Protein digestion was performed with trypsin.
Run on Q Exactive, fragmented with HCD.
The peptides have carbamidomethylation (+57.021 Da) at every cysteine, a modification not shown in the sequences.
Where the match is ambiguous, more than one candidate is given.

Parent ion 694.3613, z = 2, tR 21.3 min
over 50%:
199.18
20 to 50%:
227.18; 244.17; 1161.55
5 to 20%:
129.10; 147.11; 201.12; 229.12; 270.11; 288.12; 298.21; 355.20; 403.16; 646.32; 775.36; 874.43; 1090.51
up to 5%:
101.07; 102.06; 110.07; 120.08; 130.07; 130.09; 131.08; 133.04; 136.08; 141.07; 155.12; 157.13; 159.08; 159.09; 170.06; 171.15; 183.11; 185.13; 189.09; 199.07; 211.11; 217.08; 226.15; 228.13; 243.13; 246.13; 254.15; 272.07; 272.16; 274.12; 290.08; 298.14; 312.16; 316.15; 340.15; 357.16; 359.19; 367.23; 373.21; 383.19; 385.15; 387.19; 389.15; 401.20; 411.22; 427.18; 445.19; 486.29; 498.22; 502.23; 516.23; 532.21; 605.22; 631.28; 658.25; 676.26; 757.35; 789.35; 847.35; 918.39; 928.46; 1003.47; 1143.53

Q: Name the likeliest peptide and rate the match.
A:
#1 LIASEVECIEPK (99%)

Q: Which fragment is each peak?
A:
102.06 imm E
129.10 y1-H2O
130.09 y1-NH3
131.08 AS-CO internal
133.04 imm C(cam)
141.07 AS-H2O internal
147.11 y1
157.13 IA-CO internal
159.08 AS internal
185.13 IA internal
189.09 SE-CO internal
199.07 SE-H2O internal
199.18 a2
201.12 EV-CO internal
211.11 EV-H2O internal
217.08 SE internal
226.15 y2-H2O
227.18 b2
229.12 EV internal
243.13 IE internal
244.17 y2
246.13 CI-CO internal
254.15 IAS-H2O internal
270.11 ASE-H2O internal
272.07 EC-H2O internal
272.16 IAS internal
274.12 CI internal
288.12 ASE internal
290.08 EC internal
298.14 SEV-H2O internal
298.21 b3
316.15 SEV internal
355.20 y3-H2O
367.23 b4-H2O
373.21 y3
385.15 ECI-H2O internal
387.19 ASEV internal
389.15 VEC internal
401.20 IASE internal
403.16 ECI internal
445.19 SEVE internal
486.29 y4
502.23 VECI internal
532.21 ECIE internal
646.32 y5
757.35 y6-H2O
775.36 y6
874.43 y7
1003.47 y8
1090.51 y9
1143.53 y10-H2O
1161.55 y10

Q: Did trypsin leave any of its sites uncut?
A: No.

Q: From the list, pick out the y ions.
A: y1, y2, y3, y4, y5, y6, y7, y8, y9 and y10.